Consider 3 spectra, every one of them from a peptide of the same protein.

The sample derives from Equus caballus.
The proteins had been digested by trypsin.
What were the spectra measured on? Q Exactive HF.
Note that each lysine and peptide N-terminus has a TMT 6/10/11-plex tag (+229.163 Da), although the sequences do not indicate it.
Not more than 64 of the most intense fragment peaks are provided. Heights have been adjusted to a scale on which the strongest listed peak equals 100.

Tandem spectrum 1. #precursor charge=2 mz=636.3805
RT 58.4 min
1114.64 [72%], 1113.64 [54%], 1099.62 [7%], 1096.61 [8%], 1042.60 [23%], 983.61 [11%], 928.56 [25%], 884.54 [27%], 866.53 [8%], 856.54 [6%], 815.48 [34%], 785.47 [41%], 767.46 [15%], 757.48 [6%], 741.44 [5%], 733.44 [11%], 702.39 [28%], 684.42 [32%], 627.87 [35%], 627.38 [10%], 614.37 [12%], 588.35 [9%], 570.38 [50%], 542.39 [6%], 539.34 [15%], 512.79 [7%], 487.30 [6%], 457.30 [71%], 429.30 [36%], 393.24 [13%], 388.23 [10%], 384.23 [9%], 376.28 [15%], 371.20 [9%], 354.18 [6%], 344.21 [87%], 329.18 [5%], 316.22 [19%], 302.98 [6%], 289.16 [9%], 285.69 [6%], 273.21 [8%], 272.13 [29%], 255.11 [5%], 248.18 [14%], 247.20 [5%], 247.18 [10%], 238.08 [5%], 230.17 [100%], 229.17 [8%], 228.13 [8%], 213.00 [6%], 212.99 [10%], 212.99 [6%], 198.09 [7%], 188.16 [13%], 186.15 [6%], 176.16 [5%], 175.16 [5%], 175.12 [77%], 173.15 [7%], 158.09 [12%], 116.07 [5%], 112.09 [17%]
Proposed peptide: NILNTVVNR
Confidence in the match: almost certain, 99%
Labelled peaks:
230.17	whole tag
344.21	b1
175.12	y1
457.30	b2
570.38	b3
785.47	b5
429.30	a2
627.87	precursor-NH3++
815.48	y7
684.42	b4
272.13	y2-NH3
702.39	y6
884.54	b6
928.56	y8
316.22	a1
112.09	R-NH3 immonium
767.46	b5-H2O
158.09	y1-NH3
983.61	b7
627.38	precursor-H2O++
388.23	y3
371.20	y3-NH3
588.35	y5
289.16	y2
228.13	LN internal
866.53	b6-H2O
856.54	a6
487.30	y4
542.39	a3
757.48	a5
329.18	LNT internal

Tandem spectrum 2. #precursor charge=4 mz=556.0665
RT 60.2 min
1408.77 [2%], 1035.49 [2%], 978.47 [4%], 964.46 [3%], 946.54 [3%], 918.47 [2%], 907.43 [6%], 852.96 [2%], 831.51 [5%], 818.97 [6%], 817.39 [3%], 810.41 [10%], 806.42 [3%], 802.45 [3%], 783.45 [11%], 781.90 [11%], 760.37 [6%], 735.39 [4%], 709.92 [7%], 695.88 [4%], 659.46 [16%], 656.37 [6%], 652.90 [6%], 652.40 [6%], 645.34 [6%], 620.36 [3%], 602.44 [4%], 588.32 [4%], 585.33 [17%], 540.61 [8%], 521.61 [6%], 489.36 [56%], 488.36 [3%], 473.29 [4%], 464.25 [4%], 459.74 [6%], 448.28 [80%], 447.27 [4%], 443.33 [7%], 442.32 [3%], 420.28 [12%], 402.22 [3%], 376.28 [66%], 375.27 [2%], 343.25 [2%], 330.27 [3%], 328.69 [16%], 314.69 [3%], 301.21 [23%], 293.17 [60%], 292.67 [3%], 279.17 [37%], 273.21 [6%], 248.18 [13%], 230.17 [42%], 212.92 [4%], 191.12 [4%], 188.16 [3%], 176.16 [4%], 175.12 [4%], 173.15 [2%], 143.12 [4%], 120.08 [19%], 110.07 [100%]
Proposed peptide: AFHAFDKDGDGIIK
Confidence in the match: almost certain, 99%
Labelled peaks:
110.07	H immonium
448.28	b2
376.28	y1
293.17	b3++
489.36	y2
230.17	whole tag
301.21	b1
120.08	F immonium
585.33	b3
328.69	b4++
659.46	y4
420.28	a2
783.45	y10++
781.90	b10++
810.41	b11++
540.61	b11+++
709.92	y9++
459.74	b6++
656.37	b4
818.97	y11++
521.61	b10+++
273.21	a1
645.34	DKDG internal
652.90	y8++ M+1
652.40	y8++
831.51	y6
735.39	FDKD internal
464.25	b8+++
695.88	b8++
473.29	DK internal
588.32	DKD internal
602.44	y3
946.54	y7
620.36	FDK internal
402.22	b5++
918.47	b6

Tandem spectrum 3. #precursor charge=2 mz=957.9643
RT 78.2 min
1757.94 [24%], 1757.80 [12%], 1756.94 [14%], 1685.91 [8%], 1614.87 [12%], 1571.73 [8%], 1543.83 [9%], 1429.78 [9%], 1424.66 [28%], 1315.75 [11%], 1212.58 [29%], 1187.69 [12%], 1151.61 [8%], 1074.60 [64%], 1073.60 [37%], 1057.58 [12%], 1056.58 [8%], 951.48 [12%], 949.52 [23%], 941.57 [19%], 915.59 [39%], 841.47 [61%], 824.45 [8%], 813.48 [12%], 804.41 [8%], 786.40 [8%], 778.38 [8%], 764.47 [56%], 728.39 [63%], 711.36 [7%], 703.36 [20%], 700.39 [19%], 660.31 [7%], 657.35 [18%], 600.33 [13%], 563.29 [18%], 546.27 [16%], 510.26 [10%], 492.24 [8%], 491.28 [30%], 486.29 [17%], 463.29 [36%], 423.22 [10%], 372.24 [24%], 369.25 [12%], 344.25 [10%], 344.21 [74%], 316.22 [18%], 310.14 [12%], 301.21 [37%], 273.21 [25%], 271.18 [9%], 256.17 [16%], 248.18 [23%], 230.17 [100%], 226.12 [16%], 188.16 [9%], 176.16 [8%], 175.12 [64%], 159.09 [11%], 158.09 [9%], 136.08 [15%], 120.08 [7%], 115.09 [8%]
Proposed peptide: NFPDTFWTNPQYR
Confidence in the match: almost certain, 99%
Labelled peaks:
230.17	whole tag
344.21	b1
175.12	y1
463.29	a2
491.28	b2
1212.58	y9
1424.66	y11
703.36	b4
563.29	y4
316.22	a1
546.27	y4-NH3
136.08	Y immonium
951.48	b6
159.09	W immonium
158.09	y1-NH3
786.40	b5-H2O
1571.73	y12
778.38	y6
804.41	b5
120.08	F immonium
660.31	y5-NH3
Further peaks fit a co-eluting peptide: AANNGALPPDLSYIIR/2 at m/z 957.53, with b2 372.24, b3 486.29, b4 600.33, b5 657.35, b6 728.39, y6 764.47, b7 841.47, y9 1073.60

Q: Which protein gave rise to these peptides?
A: Calpain-3 (CAPN3, A0A5F5Q268).

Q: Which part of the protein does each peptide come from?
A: NFPDTFWTNPQYR (449-461), NILNTVVNR (675-683), AFHAFDKDGDGIIK (795-808).

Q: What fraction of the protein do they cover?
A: covered=36; length=821 residues; coverage=4%